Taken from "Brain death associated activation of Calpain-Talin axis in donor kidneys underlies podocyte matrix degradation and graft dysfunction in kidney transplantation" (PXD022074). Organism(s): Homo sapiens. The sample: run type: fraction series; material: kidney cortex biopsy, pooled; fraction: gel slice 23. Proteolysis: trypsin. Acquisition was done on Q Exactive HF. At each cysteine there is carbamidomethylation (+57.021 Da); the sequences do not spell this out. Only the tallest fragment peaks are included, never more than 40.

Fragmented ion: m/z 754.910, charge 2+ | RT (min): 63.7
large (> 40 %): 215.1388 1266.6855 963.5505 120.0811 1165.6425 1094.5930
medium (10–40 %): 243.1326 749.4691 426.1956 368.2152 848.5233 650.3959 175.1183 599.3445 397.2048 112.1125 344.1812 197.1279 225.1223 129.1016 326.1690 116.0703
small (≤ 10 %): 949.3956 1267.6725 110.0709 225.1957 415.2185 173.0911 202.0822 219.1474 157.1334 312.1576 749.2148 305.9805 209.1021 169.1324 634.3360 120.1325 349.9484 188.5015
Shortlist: {"(ac)-TVTAMDVVYALKR": "75%"}
Matched peaks: y1 at 175.1183 | y5 at 650.3959 | y6 at 749.4691 | y7 at 848.5233 | y8 at 963.5505 | y9 at 1094.5930 | y10 at 1165.6425 | y11 at 1266.6855 | b2 at 243.1326 | b3 at 344.1812 | b4 at 415.2185 | b2-H2O at 225.1223 | b3-H2O at 326.1690 | b4-H2O at 397.2048 | a1 at 116.0703 | a2 at 215.1388 | internal TA at 173.0911